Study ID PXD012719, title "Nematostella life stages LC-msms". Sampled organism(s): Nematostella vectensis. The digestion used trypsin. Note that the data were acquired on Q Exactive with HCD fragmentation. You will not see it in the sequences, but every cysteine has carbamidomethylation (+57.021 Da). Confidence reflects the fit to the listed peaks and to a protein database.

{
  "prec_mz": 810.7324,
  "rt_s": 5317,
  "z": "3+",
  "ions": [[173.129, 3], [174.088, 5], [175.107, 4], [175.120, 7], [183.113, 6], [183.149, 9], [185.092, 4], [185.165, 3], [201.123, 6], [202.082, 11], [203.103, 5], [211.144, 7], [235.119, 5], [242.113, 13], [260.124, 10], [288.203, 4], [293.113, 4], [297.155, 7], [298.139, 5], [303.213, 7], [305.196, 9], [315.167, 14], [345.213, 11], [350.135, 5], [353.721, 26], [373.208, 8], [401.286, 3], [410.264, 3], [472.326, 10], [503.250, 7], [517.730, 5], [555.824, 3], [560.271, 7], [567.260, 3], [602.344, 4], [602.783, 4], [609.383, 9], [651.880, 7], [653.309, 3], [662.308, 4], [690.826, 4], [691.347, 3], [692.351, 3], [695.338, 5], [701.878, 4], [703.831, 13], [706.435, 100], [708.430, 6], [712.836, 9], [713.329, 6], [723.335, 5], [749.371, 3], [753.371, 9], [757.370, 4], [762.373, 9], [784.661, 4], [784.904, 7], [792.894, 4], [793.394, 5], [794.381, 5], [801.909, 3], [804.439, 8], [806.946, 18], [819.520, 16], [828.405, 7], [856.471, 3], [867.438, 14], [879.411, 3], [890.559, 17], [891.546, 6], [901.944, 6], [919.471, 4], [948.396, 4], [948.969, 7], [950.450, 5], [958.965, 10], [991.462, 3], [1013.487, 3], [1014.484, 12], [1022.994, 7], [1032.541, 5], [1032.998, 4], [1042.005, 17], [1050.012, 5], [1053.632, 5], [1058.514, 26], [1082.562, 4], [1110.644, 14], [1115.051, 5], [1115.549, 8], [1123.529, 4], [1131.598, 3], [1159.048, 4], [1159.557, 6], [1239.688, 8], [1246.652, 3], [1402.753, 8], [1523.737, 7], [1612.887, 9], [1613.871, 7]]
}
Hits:
1. NSLAQNFASNHDVLDLCIDRK (0.99)
Modified residues: only the fixed ones | Theoretical neutral mass: 2429.1758 Da | Mass error: -0.2 ppm | Share of listed intensity explained: 24% | Backbone bonds with an ion: 17 of 20 | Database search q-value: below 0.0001 | Species: Nematostella vectensis
Matched peaks:
ion	m/z
a2	174.088
b2	202.082
b3-18	297.155
b3-17	298.139
y2	303.213
b3	315.167
b13-18^2	690.826
y5	691.347
y11^2	692.351
y12^2	749.371
b7-18	757.370
y13^2	792.894
y13^2 isotope	793.394
y6	804.439
y14^2	828.405
y15^2	901.944
y7	919.471
b17^2	950.450
y16^2	958.965
y17-17^2	1014.484
y17^2	1022.994
y8	1032.541
y18-17^2	1050.012
y18^2	1058.514
y19^2	1115.051
y19^2 isotope	1115.549
y9	1131.598
y10	1246.652